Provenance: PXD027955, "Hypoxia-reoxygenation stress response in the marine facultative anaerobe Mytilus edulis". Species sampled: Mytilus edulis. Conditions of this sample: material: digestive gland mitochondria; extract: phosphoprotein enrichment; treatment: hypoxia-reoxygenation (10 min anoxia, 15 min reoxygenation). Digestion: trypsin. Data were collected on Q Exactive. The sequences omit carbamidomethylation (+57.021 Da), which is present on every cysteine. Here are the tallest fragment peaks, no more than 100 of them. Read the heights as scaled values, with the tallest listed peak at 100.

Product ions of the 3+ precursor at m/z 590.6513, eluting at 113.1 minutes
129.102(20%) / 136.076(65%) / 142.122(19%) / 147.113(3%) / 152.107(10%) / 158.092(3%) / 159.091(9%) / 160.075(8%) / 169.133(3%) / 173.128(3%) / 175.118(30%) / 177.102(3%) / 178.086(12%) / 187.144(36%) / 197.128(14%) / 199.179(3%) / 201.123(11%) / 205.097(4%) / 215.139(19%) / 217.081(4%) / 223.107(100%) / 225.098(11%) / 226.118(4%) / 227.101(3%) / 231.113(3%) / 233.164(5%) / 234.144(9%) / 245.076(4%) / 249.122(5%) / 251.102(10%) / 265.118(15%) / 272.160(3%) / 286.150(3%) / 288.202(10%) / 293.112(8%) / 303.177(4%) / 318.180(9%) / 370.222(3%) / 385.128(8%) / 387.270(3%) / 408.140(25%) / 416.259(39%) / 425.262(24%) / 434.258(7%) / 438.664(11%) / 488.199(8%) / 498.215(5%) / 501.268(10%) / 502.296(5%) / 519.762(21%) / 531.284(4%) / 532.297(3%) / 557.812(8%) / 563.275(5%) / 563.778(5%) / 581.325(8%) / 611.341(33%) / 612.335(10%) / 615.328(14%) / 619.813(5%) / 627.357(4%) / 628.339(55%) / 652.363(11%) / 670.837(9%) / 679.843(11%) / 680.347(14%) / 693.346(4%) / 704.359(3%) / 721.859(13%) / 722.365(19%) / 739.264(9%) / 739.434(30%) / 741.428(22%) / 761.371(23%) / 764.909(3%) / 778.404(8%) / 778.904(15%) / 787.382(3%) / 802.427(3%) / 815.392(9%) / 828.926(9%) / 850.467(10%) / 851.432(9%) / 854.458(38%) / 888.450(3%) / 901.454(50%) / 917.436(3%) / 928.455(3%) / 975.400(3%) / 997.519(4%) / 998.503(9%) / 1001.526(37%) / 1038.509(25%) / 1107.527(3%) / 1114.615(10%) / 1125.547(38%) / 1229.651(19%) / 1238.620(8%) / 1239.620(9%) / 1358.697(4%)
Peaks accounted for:
- y1-NH3, 158.092
- y1, 175.118
- a2, 187.144
- b2-H2O, 197.128
- b2, 215.139
- int(TLG), 272.160
- y2-NH3, 286.150
- y2, 303.177
- int(LGF), 318.180
- int(SHC), 385.128
- y3, 416.259
- int(LSHC), 498.215
- y8++, 519.762
- y4, 531.284
- y9++, 563.275
- y9++ iso1, 563.778
- y10++, 619.813
- y5, 628.339
- y11++, 693.346
- y12++, 721.859
- y12++ iso1, 722.365
- y6, 741.428
- y13++, 778.404
- y14++, 828.926
- y7, 901.454
- y8, 1038.509
- y9-H2O, 1107.527
- y9, 1125.547
- y10, 1238.620
- y10 iso1, 1239.620
Top candidate: LTLGFLSHCLPDLQR (prob. 99%)
Modifications: only the fixed ones | Share of listed intensity explained: 36% | Bond coverage: 14 of 14 | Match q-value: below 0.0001 | From protein: BLOC1S6 (MEDL_50677, A0A8S3U400) | Residues: 86-100 | Observed mass: 1768.932 Da
Probably mixed in: SYYEDLFDKWHIR (3+), giving b2 251.102, y2 288.202, y3 425.262, y4 611.341, y5 739.434, y6 854.458, y7 1001.526, y8 1114.615